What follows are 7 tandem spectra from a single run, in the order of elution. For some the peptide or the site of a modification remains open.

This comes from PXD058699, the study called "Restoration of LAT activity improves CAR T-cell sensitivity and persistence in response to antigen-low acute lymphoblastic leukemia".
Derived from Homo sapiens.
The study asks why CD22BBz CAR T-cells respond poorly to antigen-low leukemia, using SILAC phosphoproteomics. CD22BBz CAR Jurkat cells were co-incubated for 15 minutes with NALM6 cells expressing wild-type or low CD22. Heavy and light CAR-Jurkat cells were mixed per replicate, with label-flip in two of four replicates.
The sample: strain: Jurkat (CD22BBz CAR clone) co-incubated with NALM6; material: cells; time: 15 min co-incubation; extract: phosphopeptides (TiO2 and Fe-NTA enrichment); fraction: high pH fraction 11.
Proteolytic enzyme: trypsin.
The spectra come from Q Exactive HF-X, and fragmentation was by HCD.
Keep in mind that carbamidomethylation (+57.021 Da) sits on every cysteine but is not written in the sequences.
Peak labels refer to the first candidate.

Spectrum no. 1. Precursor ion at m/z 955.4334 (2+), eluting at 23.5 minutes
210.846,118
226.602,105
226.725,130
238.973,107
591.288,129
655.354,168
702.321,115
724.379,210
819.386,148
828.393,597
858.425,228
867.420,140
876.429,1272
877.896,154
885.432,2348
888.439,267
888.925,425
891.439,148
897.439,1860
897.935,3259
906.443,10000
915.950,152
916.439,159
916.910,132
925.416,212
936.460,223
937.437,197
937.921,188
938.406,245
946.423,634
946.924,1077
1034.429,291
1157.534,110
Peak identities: y7 at 591.288; b7 at 655.354; y8-H2O at 702.321; b8-H3PO4 at 724.379; b18-H3PO4^2 at 819.386; y9-H2O at 858.425; y9 at 876.429; precursor-H3PO4^2 at 906.443; b10-H3PO4 at 936.460; precursor-H2O^2 at 946.423; precursor-NH3^2 at 946.924; b10 at 1034.429; y12-H3PO4 at 1157.534
Matches:
- APVSGSRS[+79.9663]PDREASGSGGR - good
Elemental formula: C71H121N28O32P
Calculated monoisotopic mass: 1908.8439 Da
Error: +4.4 ppm
Share of listed intensity explained: 57%
Protein's organism: Homo sapiens
Neutral mass: 1908.852 Da

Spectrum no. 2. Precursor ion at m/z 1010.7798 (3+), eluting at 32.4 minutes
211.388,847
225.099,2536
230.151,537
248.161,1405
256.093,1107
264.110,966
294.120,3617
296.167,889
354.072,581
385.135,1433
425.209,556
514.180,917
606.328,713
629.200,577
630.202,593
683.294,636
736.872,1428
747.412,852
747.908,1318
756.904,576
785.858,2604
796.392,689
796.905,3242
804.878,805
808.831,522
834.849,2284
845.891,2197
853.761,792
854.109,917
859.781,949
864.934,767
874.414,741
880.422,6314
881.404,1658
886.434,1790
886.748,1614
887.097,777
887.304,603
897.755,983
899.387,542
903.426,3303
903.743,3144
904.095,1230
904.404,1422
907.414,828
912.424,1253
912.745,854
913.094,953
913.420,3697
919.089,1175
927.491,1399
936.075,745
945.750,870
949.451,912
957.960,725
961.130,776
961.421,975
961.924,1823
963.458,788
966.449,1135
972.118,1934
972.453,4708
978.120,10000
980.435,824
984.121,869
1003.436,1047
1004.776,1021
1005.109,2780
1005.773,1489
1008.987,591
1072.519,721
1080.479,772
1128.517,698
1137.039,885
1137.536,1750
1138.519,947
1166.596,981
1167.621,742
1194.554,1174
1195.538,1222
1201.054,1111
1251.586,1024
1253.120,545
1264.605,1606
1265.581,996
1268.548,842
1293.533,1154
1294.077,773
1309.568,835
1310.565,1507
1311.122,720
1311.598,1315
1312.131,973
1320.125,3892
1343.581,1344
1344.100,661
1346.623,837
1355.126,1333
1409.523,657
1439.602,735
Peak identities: b2 at 225.099; y2-H2O at 230.151; y2 at 248.161; b3-H3PO4 at 294.120; y12^2 at 606.328; b5 at 630.202; y17^2 at 864.934; y25^3 at 880.422; b7 at 887.304; y10 at 927.491; y19-NH3^2 at 949.451; y19^2 at 957.960; precursor-H3PO4^3 at 978.120; b18-H3PO4^2 at 1003.436; precursor-H2O^3 at 1004.776; precursor-NH3^3 at 1005.109; y21^2 at 1072.519; b20-H3PO4^2 at 1080.479; y22-NH3^2 at 1128.517; y22^2 at 1137.039; y22^2 M+1 at 1137.536; y23^2 at 1201.054; y24^2 at 1251.586; y25-H2O^2 at 1311.122; y25-NH3^2 at 1311.598; y25^2 at 1320.125
Matches:
- SHS[+79.9663]HTQEQTGETASEEQRPGGPSANVTK - fair
- S[+79.9663]HSHTQEQTGETASEEQRPGGPSANVTK - speculative
Protein's organism: Homo sapiens
Neutral mass: 3029.318 Da

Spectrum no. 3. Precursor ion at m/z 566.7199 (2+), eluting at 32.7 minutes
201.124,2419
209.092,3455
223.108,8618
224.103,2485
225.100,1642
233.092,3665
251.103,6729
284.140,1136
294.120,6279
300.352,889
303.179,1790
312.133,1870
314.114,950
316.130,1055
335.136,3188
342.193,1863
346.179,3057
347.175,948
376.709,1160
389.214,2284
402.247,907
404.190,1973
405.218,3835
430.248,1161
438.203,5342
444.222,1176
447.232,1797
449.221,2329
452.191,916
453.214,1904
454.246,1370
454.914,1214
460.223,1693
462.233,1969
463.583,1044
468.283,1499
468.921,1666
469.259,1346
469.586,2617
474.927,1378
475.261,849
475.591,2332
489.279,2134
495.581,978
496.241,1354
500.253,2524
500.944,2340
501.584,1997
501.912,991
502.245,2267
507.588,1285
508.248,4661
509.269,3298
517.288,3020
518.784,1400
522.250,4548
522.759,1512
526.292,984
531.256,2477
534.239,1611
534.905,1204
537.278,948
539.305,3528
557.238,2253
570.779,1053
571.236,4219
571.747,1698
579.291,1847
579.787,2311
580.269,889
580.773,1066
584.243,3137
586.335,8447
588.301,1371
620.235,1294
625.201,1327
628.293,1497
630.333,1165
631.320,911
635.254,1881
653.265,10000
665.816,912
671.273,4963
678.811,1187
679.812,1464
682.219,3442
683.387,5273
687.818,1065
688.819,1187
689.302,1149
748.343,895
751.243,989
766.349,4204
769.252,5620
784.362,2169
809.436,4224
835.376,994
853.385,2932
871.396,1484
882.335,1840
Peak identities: a2 at 223.108; y2-H3PO4 at 225.100; b2-H2O at 233.092; b2 at 251.103; y3-H3PO4 at 312.133; b3-H2O at 346.179; y7-H3PO4 at 584.243; y6 at 625.201; y8-H3PO4 at 671.273; y7 at 682.219; y8-H2O at 751.243; y8 at 769.252; y9-H3PO4 at 784.362; y10-H3PO4 at 871.396; y9 at 882.335
Matches:
- YSLSGGGTSS[+79.9663]H - tentative
- YSLSGGGTS[+79.9663]SH - speculative
- YSLSGGGT[+79.9663]SSH - speculative
Protein's organism: Homo sapiens
Neutral mass: 1131.425 Da

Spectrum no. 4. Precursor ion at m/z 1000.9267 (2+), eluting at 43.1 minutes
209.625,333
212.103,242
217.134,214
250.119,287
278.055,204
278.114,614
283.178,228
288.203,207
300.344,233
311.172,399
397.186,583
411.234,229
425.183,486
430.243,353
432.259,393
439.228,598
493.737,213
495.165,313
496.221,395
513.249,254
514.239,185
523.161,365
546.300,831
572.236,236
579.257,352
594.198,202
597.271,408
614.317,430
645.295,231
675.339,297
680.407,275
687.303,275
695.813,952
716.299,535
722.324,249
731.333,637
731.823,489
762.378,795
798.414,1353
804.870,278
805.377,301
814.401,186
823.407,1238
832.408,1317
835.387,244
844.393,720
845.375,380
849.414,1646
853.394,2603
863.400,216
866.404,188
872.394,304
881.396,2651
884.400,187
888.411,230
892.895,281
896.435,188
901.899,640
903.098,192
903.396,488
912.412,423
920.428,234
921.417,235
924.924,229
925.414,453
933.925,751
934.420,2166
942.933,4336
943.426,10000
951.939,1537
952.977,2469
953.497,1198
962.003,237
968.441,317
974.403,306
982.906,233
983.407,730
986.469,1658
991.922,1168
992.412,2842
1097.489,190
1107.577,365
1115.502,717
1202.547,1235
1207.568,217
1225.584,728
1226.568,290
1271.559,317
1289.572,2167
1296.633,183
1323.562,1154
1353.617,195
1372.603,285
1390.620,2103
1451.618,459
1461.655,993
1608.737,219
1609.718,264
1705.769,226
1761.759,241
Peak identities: b2-H2O at 278.055; y2 at 288.203; y4 at 432.259; y9^2 at 493.737; b5-H3PO4 at 513.249; b4-NH3 at 523.161; y5 at 546.300; b5-NH3 at 594.198; y12^2 at 645.295; y6 at 675.339; y13-NH3^2 at 687.303; y13^2 at 695.813; y14-H2O^2 at 722.324; y14^2 at 731.333; y7 at 762.378; y15^2 at 804.870; y15^2 M+1 at 805.377; y16-H2O^2 at 844.393; y8 at 849.414; y16^2 at 853.394; precursor-H3PO4^2 at 951.939; y9-H2O at 968.441; y9 at 986.469; precursor-H2O^2 at 991.922; precursor-NH3^2 at 992.412; y10-H2O at 1097.489; y10 at 1115.502; y11 at 1202.547; y12-H2O at 1271.559; y12 at 1289.572; y13-H2O at 1372.603; y13 at 1390.620; y14 at 1461.655; y15 at 1608.737; y16 at 1705.769
Matches:
- QS[+79.9663]PFATSSEHSSENGSLR - firm
Elemental formula: C78H122N25O35P
Calculated monoisotopic mass: 1999.8273 Da
Error: +5.8 ppm
Share of listed intensity explained: 37%
Protein's organism: Homo sapiens
Neutral mass: 1999.839 Da

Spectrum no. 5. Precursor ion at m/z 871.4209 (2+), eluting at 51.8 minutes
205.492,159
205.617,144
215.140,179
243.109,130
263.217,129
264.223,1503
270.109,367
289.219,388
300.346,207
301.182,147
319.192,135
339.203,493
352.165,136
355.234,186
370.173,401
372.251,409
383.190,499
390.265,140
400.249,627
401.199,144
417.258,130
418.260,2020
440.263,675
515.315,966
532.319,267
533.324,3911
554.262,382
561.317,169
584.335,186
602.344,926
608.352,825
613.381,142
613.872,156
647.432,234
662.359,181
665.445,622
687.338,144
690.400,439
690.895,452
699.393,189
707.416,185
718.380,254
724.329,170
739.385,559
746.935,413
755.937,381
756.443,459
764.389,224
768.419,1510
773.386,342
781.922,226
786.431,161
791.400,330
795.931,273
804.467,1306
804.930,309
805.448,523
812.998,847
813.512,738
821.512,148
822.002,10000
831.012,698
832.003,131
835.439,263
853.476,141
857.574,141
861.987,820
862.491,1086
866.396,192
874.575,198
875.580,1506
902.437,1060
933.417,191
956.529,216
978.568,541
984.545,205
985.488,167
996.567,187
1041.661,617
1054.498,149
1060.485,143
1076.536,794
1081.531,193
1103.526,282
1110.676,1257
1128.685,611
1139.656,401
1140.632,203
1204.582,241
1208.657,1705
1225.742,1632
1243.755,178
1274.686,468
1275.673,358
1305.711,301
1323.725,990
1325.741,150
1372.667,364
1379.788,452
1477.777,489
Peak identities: b4-H2O at 352.165; b4 at 370.173; y4 at 440.263; y6 at 608.352; b9-H2O at 791.400; y9-H3PO4 at 835.439; y9 at 933.417; y11 at 1103.526; y12 at 1204.582; y14-H3PO4 at 1274.686; y14 at 1372.667
Matches:
- TPGNPATAVS[+79.9663]GTPAPPAR - tentative
- TPGNPATAVSGT[+79.9663]PAPPAR - speculative
Protein's organism: Homo sapiens
Neutral mass: 1740.827 Da

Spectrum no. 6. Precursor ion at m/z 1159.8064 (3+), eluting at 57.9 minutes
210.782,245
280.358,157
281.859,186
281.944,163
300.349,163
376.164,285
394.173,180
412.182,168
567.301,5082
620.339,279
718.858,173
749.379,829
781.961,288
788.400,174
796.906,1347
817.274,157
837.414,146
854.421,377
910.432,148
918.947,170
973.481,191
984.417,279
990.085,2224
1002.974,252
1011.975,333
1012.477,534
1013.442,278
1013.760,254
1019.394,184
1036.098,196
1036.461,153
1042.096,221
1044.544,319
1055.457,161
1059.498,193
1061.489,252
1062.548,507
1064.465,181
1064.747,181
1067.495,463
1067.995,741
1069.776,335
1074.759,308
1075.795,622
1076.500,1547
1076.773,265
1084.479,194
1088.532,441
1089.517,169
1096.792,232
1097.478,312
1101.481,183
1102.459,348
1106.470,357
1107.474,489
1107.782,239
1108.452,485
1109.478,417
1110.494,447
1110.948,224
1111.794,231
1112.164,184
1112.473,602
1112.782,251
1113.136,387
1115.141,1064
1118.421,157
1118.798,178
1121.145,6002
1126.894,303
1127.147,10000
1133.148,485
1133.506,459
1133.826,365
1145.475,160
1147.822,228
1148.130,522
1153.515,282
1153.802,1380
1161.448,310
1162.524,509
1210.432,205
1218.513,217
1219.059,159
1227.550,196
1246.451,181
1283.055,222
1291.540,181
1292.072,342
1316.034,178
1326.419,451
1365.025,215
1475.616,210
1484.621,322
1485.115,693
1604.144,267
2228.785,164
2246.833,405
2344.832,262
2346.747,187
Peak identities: b5-H3PO4 at 412.182; y10^2 at 567.301; y6 at 620.339; y13^2 at 718.858; y7 at 749.379; y14-NH3^2 at 788.400; y14^2 at 796.906; y15^2 at 854.421; y16-NH3^2 at 910.432; y16^2 at 918.947; y18-H2O^2 at 1002.974; y18^2 at 1011.975; y18^2 M+1 at 1012.477; y19-H2O^2 at 1067.495; y19-NH3^2 at 1067.995; y28^3 at 1074.759; y19^2 at 1076.500; y29^3 at 1108.452; precursor-H3PO4^3 at 1127.147; y21-H2O^2 at 1153.515; precursor-H2O^3 at 1153.802; y21^2 at 1162.524; y22-NH3^2 at 1218.513; y23-NH3^2 at 1283.055; b24-H3PO4^2 at 1316.034; b12 at 1326.419; b24^2 at 1365.025; y26-H2O^2 at 1475.616; y26^2 at 1484.621; y26^2 M+1 at 1485.115; b21-H3PO4 at 2246.833; b21 at 2344.832
Matches:
- GPTSS[+79.9663]PCEEEGDEGEEDRTSDLRDEASSVTR - fair
- GPTS[+79.9663]SPCEEEGDEGEEDRTSDLRDEASSVTR - speculative
- GPT[+79.9663]SSPCEEEGDEGEEDRTSDLRDEASSVTR - speculative
Protein's organism: Homo sapiens
Neutral mass: 3476.397 Da

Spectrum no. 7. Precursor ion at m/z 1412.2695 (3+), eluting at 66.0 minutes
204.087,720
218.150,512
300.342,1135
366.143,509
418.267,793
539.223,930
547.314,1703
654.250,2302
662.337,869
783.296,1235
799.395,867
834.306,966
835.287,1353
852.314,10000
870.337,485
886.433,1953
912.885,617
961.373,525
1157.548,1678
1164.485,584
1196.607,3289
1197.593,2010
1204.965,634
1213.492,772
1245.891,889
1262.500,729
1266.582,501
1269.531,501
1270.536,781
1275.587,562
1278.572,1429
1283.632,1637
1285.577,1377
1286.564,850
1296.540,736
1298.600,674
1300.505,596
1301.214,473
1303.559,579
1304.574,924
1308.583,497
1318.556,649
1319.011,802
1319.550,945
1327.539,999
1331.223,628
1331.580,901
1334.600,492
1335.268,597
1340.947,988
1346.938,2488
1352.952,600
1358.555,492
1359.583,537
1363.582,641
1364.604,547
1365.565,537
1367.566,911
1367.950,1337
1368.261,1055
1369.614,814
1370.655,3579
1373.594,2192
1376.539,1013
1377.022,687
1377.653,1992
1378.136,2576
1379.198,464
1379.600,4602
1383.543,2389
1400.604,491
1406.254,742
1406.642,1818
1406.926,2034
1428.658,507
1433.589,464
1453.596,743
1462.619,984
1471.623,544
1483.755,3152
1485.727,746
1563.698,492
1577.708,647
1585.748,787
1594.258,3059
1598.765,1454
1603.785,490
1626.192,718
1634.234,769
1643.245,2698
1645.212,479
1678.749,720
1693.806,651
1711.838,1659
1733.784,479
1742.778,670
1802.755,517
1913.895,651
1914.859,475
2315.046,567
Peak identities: y2 at 218.150; y4 at 418.267; b5 at 539.223; y5 at 547.314; b6 at 654.250; y6 at 662.337; b7 at 783.296; y7 at 799.395; b8-H3PO4 at 852.314; y8 at 886.433; b17^2 at 961.373; y22^2 at 1157.548; y11 at 1196.607; b22^2 at 1204.965; b23-H3PO4^2 at 1213.492; y12-NH3 at 1266.582; y25^2 at 1278.572; y12 at 1283.632; b11 at 1300.505; b24^2 at 1319.011; b25-H3PO4^2 at 1327.539; y13 at 1370.655; b25^2 at 1376.539; y27^2 at 1377.653; precursor-H3PO4^3 at 1379.600; b12-H3PO4 at 1383.543; precursor-H2O^3 at 1406.254; y14 at 1483.755; y30-H2O^2 at 1585.748; y31-H3PO4^2 at 1594.258; y15 at 1598.765; b31-H3PO4^2 at 1626.192; y31-H2O^2 at 1634.234; y31^2 at 1643.245; y16-H2O at 1693.806; y16 at 1711.838; y18 at 1913.895
Matches:
- NTADHDES[+79.9663]PPRT[+79.9663]PTGNAPSSESDIDISSPNVSHDESIAK - good
- NTADHDES[+79.9663]PPRTPT[+79.9663]GNAPSSESDIDISSPNVSHDESIAK - speculative
Elemental formula: C166H262N50O76P2
Calculated monoisotopic mass: 4233.7649 Da
Error: +5.1 ppm
Share of listed intensity explained: 55%
Protein's organism: Homo sapiens
Neutral mass: 4233.787 Da